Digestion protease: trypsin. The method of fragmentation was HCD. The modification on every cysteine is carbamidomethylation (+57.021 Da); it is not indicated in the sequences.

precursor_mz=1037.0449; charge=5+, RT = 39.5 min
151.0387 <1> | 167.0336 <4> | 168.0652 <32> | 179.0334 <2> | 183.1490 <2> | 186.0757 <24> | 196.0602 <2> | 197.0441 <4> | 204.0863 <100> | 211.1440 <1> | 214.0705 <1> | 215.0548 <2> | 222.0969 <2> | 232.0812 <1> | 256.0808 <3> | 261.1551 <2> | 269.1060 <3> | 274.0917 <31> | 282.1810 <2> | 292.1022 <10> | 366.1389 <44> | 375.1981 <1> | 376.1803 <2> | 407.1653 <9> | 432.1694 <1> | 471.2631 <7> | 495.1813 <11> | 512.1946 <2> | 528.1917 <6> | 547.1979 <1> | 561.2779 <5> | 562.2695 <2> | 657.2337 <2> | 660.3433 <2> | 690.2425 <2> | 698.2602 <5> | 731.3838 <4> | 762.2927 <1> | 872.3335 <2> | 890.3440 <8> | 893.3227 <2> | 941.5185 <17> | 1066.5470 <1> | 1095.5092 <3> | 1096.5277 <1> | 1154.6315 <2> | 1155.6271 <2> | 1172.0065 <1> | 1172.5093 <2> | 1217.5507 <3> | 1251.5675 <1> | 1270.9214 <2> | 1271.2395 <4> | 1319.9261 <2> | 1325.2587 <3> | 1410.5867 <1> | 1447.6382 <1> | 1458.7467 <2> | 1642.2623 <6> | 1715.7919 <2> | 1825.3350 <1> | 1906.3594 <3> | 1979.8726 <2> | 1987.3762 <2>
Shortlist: not identified